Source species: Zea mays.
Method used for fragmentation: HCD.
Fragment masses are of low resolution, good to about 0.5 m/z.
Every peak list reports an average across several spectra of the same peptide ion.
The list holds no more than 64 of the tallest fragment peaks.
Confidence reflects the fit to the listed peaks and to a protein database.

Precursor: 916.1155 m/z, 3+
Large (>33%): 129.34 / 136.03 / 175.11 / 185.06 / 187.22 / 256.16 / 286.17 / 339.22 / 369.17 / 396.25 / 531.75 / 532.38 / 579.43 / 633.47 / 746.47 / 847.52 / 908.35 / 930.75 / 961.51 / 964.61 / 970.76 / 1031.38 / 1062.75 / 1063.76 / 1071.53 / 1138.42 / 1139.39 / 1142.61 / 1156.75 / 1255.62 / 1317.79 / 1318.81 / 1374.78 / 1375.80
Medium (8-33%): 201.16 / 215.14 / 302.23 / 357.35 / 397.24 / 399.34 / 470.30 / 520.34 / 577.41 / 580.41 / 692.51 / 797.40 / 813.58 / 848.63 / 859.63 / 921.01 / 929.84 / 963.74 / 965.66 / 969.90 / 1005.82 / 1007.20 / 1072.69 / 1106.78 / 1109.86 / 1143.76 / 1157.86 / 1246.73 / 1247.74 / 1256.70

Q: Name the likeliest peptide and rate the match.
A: AAATGYSDAPTDEQLLAYSELPIHGR 0.99

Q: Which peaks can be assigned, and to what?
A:
y5 579.43
y10 1142.61
y8 908.35
imm Y 136.03
y3(2+) 185.06
y11 1255.62
b15(2+) 746.47
y9 1071.53
y1 175.11
y3 369.17
y17(2+) 969.90
y18(2+) 1005.82
b19(2+) 963.74
y10 iso1 1143.76
y11 iso1 1256.70
y6 692.51
y5 iso1 580.41
y2-NH3 215.14
y20(2+) 1106.78
y9 iso1 1072.69
y14(2+) 813.58

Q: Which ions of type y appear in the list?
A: y1, y3, y5, y6, y8, y9, y10, y11, y14, y17, y18 and y20.

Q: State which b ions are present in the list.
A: b15 and b19.